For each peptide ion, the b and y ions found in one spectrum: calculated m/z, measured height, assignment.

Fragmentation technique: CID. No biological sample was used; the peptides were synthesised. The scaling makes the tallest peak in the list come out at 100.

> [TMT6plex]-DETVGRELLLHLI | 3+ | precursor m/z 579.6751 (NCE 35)
245.1860 4 y2
345.1971 3 b1
382.2449 4 y3
474.2397 3 b2
495.3289 1 y4
565.3062 4 b8^2
608.4130 3 y5
621.8482 17 b9^2
632.3928 3 y11^2
678.3903 100 b10^2
696.9141 1 y12^2
746.9197 82 b11^2
803.4617 3 b12^2

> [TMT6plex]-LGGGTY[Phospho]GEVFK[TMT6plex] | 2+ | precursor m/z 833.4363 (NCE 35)
343.2543 60 b1
376.2757 91 y1
400.2757 53 b2
404.7419 1 y5^2
457.2972 48 b3
514.3187 20 b4
523.3442 100 y2
576.7806 2 y7^2
605.2913 9 y8^2
615.3663 18 b5
622.4125 68 y3
662.3128 8 y10^2
751.4551 22 y4
808.4766 35 y5
858.3960 7 b6
915.4175 5 b7
1044.4601 61 b8
1051.5062 11 y6
1143.5284 65 b9
1152.5540 21 y7
1209.5754 50 y8
1266.5969 51 y9
1290.5969 70 b10
1323.6184 88 y10

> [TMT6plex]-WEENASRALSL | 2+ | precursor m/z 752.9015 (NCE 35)
219.1339 2 y2
280.1818 1 y5^2
416.2495 34 b1
545.2921 63 b2
551.7776 100 b7^2
559.3562 7 y5
587.2961 38 b8^2
643.8382 86 b9^2
646.3882 25 y6
674.3347 68 b3
687.3542 76 b10^2
717.4254 19 y7
788.3776 36 b4
831.4683 68 y8
859.4147 46 b5
946.4468 23 b6
960.5109 67 y9
1089.5535 65 y10
1102.5479 3 b7
1173.5850 3 b8
1286.6691 4 b9

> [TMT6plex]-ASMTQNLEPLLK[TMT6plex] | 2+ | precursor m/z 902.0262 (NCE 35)
301.2073 5 b1
376.2757 40 y1
388.2393 5 b2
489.3598 12 y2
519.2798 10 b3
592.3660 5 y8^2
602.4438 5 y3
620.3275 10 b4
699.4966 100 y4
748.3861 12 b5
751.9261 2 y11^2
828.5392 18 y5
862.4290 25 b6
941.6233 10 y6
975.5131 22 b7
1055.6663 10 y7
1104.5557 73 b8
1183.7247 5 y8
1284.7725 8 y9
1314.6925 10 b10
1427.7766 22 b11
1502.8450 8 y11

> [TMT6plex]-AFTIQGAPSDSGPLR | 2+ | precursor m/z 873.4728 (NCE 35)
301.2073 9 b1
385.2558 1 y3
414.7141 2 y8^2
442.2773 3 y4
448.2757 13 b2
529.3093 100 y5
549.3234 24 b3
644.3362 10 y6
662.4075 22 b4
731.3682 2 y7
790.4661 29 b5
828.4210 36 y8
847.4875 17 b6
899.4581 8 y9
918.5247 46 b7
956.4796 33 y10
1084.5382 18 y11
1102.6094 2 b9
1197.6222 15 y12
1217.6364 64 b10
1298.6699 16 y13
1304.6685 3 b11
1361.6898 3 b12
1445.7383 15 y14
1571.8267 5 b14

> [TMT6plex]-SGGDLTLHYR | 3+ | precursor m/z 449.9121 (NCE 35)
175.1190 7 y1
238.1242 23 y3^2
294.6663 28 y4^2
338.1823 27 y2
345.1901 27 y5^2
374.2237 1 b2
401.7321 100 y6^2
431.2452 11 b3
459.2456 2 y7^2
475.2412 77 y3
505.7770 15 b8^2
546.2721 92 b4
587.3087 11 b9^2
588.3253 49 y4
659.3562 29 b5
689.3729 22 y5
760.4039 22 b6
873.4879 10 b7

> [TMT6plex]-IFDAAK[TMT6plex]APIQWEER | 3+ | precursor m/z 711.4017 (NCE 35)
304.1616 13 y2
343.2543 8 b1
490.3227 4 b2
552.8445 20 b6^2
588.3631 28 b7^2
605.3496 51 b3
619.2834 3 y4
636.8895 4 b8^2
676.3867 4 b4
693.4315 19 b9^2
728.9091 5 y10^2
747.4238 6 b5
757.4608 24 b10^2
764.4277 100 y11^2
821.9412 7 y12^2
850.5004 11 b11^2
860.4261 1 y6
895.4753 30 y13^2
915.0217 45 b12^2
957.4789 23 y7
979.5430 21 b13^2
1028.5160 10 y8
1104.6818 2 b6
1175.7189 3 b7
1385.8557 1 b9

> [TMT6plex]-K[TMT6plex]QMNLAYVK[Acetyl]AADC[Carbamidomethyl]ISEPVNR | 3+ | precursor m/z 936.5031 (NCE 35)
289.1619 2 y2
358.2470 2 b2^2
423.7672 2 b3^2
480.7887 15 b4^2
485.2831 67 y4
487.7398 3 y8^2
537.3307 10 b5^2
572.8493 30 b6^2
587.4281 3 b1
614.3256 14 y5
616.2904 2 y11^2
654.3809 50 b7^2
701.3577 42 y6
703.9152 33 b8^2
715.4867 2 b2
750.8774 1 y13^2
788.9679 60 b9^2
814.4418 13 y7
824.4865 50 b10^2
832.4091 2 y14^2
846.5272 3 b3
860.0050 23 b11^2
917.5185 13 b12^2
960.5701 4 b4
974.4724 31 y8
997.5338 28 b13^2
1054.0758 19 b14^2
1073.6542 8 b5
1089.4994 43 y9
1097.5919 34 b15^2
1144.6913 17 b6
1160.5365 42 y10
1162.1132 100 b16^2
1210.6395 3 b17^2
1231.5736 42 y11
1260.1737 15 b18^2
1307.7546 12 b7
1317.1952 5 b19^2
1401.6791 21 y12
1406.8230 13 b8
1500.7476 8 y13
1576.9286 4 b9
1647.9657 2 b10
1663.8108 5 y14
1719.0028 2 b11
1734.8479 1 y15